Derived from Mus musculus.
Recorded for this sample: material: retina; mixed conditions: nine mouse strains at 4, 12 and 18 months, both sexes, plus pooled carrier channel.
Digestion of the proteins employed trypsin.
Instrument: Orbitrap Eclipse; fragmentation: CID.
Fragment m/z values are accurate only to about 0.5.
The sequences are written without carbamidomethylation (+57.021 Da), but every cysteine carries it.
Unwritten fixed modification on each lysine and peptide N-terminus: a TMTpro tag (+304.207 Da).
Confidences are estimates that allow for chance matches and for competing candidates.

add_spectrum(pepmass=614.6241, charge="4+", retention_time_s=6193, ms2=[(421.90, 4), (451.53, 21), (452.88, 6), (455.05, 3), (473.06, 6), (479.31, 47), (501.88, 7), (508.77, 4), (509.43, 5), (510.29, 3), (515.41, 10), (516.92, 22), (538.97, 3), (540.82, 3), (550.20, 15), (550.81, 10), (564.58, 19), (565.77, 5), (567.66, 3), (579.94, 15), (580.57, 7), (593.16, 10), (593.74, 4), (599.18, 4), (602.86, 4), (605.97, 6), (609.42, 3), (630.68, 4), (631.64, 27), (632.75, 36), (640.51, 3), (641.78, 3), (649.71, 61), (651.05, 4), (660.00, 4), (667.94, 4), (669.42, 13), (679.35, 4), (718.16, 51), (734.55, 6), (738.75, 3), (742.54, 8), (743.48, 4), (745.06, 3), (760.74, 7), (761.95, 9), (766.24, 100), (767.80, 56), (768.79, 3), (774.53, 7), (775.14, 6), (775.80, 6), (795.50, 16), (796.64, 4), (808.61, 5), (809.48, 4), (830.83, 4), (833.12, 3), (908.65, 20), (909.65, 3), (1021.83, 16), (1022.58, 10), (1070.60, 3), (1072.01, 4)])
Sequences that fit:
1) VIDYILHGKEDIK (prob. 99%)
Molecular formula: C95[13C]21H190N20[15N]6O30 | Precursor mass error: +0.2 ppm | Bonds covered: 8 of 12 | Observed mass: 2454.467 Da
Annotated peaks: 451.53 (y1); 479.31 (y7^3); 516.92 (y8^3); 550.20 (b9^3); 564.58 (y2); 565.77 (y2+i); 579.94 (b7^2); 631.64 (b11^3); 632.75 (b3); 649.71 (y6^2); 669.42 (b12^3); 718.16 (y7^2); 795.50 (b4); 796.64 (b4+i); 808.61 (y4); 908.65 (b5); 909.65 (b5+i); 1021.83 (b6)